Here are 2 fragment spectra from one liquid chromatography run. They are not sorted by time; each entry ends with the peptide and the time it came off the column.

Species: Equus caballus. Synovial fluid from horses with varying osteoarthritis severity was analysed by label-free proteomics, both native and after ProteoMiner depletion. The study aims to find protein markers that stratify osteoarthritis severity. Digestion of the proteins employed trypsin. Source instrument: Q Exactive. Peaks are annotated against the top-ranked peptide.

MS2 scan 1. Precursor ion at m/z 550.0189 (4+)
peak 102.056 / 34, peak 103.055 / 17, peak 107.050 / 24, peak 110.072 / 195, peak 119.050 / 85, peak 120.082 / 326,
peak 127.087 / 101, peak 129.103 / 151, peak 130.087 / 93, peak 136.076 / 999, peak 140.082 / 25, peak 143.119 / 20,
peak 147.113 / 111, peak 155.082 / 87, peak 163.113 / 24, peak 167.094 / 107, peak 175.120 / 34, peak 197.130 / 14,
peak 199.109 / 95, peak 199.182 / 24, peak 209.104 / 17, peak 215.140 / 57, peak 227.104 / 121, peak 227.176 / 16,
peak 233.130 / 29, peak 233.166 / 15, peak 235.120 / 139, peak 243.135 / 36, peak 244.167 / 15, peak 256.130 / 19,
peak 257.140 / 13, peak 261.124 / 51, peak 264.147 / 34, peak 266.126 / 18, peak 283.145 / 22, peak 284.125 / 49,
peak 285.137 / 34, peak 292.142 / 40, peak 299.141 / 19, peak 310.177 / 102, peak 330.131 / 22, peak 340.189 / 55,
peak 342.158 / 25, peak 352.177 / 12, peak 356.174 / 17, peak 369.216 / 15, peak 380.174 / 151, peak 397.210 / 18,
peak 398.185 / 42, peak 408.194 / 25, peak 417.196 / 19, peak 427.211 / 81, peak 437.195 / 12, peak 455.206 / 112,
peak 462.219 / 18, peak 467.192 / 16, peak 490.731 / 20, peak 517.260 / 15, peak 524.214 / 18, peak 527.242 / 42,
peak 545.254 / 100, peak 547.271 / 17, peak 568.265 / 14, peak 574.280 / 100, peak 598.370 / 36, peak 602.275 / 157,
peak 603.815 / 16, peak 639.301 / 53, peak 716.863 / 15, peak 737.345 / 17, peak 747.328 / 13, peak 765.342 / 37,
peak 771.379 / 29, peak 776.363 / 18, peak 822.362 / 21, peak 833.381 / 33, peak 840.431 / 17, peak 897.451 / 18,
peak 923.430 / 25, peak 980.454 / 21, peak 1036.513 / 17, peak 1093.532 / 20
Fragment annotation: y1 147.11 | y2 310.18 | y4 568.27 | y5 639.30 | y6 833.38 | y6++ 417.20 | y7 980.45 | y7++ 490.73 | y8 1093.53 | y8++ 547.27 | y9++ 603.82 | y11++ 716.86 | b2 235.12 | b3 398.19 | b4 545.25 | b6 765.34 | y1-H2O 129.10 | y1-NH3 130.09 | y6-H2O++ 408.19 | b3-H2O 380.17 | b4-H2O 527.24 | b6-H2O 747.33 | a4 517.26 | a6 737.35 | internal-GP-CO 127.09 | internal-GP 155.08 | internal-PE-CO 199.11 | internal-LL-CO 199.18 | internal-EL-CO 215.14 | internal-PE 227.10 | internal-LL 227.18 | internal-PY-CO 233.13 | internal-EL 243.14 | internal-PY 261.12 | internal-H[Carbamidomethyl]A 266.13 | internal-GPE 284.13 | internal-AEE 330.13 | internal-PEL 340.19 | internal-FH[Carbamidomethyl] 342.16 | internal-GPEL 397.21 | internal-H[Carbamidomethyl]AEE 524.21 | immonium E 102.06 | immonium H 110.07 | immonium F 120.08 | immonium Y 136.08
Putative peptide: HPYFYGPELLFH[Carbamidomethyl]AEEYK (fairly confident, 90%)
RT (min): 43.7

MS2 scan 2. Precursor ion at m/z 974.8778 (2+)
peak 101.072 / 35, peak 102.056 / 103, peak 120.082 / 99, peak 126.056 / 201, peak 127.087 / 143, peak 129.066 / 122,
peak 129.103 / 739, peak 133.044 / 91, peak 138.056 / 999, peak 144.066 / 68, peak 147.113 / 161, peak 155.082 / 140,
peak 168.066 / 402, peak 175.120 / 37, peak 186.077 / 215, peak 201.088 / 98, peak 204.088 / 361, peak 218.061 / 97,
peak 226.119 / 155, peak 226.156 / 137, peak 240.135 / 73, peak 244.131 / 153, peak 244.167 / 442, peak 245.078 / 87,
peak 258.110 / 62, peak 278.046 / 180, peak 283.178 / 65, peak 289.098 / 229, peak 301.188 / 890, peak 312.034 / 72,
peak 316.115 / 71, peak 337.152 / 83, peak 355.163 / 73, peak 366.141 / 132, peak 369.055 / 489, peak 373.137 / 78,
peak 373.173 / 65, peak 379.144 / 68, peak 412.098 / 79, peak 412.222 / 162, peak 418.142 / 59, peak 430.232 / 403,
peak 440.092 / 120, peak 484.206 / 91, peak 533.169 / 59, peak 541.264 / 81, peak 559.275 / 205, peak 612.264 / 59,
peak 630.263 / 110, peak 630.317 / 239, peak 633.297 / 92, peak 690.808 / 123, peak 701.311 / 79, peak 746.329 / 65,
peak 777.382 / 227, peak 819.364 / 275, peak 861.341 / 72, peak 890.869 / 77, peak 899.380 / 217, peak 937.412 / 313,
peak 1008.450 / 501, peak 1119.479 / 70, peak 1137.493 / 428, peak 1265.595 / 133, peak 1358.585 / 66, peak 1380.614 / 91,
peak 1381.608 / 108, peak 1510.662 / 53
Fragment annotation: y1 147.11 | y2 244.17 | y3 301.19 | y4 430.23 | y5 559.28 | y6 630.32 | y7 777.38 | y8 937.41 | y9 1008.45 | y10 1137.49 | y11 1265.60 | y11++ 633.30 | y12 1380.61 | y12++ 690.81 | y15++ 819.36 | y16++ 899.38 | b2 312.03 | b3 369.06 | b4 440.09 | y1-H2O 129.10 | y2-H2O 226.16 | y3-H2O 283.18 | y4-H2O 412.22 | y5-H2O 541.26 | y10-H2O 1119.48 | y13-H2O++ 746.33 | y16-NH3++ 890.87 | a4 412.10 | internal-GA-CO 101.07 | internal-GP-CO 127.09 | internal-GA 129.07 | internal-GP 155.08 | internal-AE 201.09 | internal-C[Carbamidomethyl]G 218.06 | internal-DK 244.13 | internal-ED 245.08 | internal-GAE 258.11 | internal-C[Carbamidomethyl]GA 289.10 | internal-AED 316.12 | internal-EDK-H2O 355.16 | internal-GAED 373.14 | internal-EDK 373.17 | internal-AC[Carbamidomethyl]F 379.14 | internal-C[Carbamidomethyl]GAE 418.14 | immonium E 102.06 | immonium F 120.08 | immonium C(cam) 133.04 | y12 isotope 1381.61
Putative peptide: C[Trioxidation]C[Carbamidomethyl]GAEDKEAC[Carbamidomethyl]FAEEGPK (fairly confident, 90%)
RT (min): 26.3